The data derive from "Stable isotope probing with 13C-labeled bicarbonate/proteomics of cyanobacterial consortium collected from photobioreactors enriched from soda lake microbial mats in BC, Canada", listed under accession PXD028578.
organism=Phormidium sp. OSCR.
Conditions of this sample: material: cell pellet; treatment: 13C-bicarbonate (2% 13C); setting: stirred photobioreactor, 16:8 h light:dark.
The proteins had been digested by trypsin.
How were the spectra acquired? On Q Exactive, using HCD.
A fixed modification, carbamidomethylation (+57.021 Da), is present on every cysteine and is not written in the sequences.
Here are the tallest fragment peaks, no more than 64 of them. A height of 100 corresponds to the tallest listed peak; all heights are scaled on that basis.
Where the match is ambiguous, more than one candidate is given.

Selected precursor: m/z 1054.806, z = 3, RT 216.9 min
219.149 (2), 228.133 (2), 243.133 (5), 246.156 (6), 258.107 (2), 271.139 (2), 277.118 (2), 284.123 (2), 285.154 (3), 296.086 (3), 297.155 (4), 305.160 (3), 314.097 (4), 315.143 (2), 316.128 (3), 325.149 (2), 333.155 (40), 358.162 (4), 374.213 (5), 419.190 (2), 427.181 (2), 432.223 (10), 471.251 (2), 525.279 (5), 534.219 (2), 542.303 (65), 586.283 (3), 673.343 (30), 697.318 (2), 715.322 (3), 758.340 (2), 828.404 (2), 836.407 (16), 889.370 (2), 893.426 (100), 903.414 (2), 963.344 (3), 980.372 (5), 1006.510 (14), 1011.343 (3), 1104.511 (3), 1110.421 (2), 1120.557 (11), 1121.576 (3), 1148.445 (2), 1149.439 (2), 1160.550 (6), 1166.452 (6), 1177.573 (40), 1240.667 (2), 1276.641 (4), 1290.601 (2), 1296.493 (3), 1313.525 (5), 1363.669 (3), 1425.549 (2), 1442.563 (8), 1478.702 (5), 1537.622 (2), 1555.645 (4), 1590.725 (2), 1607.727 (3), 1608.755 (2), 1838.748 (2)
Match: NAFVGDDGGM[+15.9949]WFELEDSVGNIGFM[+15.9949]PAQAR
How sure: 0.99
Molecular formula: C138H200N36O46S2; Explained intensity: 82%; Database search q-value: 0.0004; Precursor neutral mass: 3161.396 Da
Ion assignments:
m/z 228.13: internal NI
m/z 243.13: internal EL
m/z 246.16: y2
m/z 271.14: internal VGN
m/z 277.12: internal FE
m/z 285.15: internal GNI
m/z 297.16: internal PAQ
m/z 305.16: a3
m/z 315.14: b3-H2O
m/z 316.13: b3-NH3
m/z 333.16: b3
m/z 358.16: internal LED
m/z 374.21: y3
m/z 419.19: internal FVGD
m/z 432.22: b4
m/z 525.28: y5-NH3
m/z 542.30: y5
m/z 836.41: y7
m/z 893.43: y8
m/z 963.34: b10-NH3
m/z 980.37: b10
m/z 1006.51: y9
m/z 1120.56: y10
m/z 1148.45: b11-H2O
m/z 1149.44: b11-H2O isotope
m/z 1160.55: y11-NH3
m/z 1166.45: b11
m/z 1177.57: y11
m/z 1276.64: y12
m/z 1296.49: b12-NH3
m/z 1313.53: b12
m/z 1363.67: y13
m/z 1425.55: b13-NH3
m/z 1442.56: b13
m/z 1478.70: y14
m/z 1537.62: b14-H2O
m/z 1555.65: b14
m/z 1590.73: y15-NH3